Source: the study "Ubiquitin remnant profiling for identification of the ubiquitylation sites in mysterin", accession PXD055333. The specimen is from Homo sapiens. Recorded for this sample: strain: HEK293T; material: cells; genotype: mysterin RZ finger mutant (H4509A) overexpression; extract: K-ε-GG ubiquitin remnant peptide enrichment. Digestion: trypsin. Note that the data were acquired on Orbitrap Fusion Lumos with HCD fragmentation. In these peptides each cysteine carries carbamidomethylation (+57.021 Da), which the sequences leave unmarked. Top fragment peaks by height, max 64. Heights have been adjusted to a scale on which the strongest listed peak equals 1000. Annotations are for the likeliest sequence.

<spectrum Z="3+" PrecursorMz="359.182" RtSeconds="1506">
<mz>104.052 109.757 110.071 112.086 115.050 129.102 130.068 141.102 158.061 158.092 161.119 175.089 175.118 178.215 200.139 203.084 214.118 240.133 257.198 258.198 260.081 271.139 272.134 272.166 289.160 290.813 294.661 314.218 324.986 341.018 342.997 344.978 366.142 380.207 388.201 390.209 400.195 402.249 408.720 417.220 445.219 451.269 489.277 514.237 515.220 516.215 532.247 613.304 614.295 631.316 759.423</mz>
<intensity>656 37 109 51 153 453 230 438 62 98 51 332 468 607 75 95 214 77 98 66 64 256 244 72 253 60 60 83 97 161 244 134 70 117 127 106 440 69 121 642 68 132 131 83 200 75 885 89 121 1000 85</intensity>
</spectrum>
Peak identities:
- 104.052: imm(M)
- 112.086: imm(R-NH3)
- 158.092: y1-NH3
- 175.089: a2
- 175.118: y1
- 203.084: b2
- 272.134: y2-NH3
- 289.160: y2
- 400.195: y3-NH3
- 417.220: y3
- 445.219: b3
- 514.237: y4-H2O
- 515.220: y4-NH3
- 532.247: y4
- 613.304: y5-H2O
- 614.295: y5-NH3
- 631.316: y5
Best hit: MAK[GG]VDQNR
Posterior probability: 0.99
Molecular formula: C42H74N16O15S | Intensity explained: 54% | Backbone bonds with an ion: 6 of 7 | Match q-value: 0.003 | Neutral mass: 1074.524 Da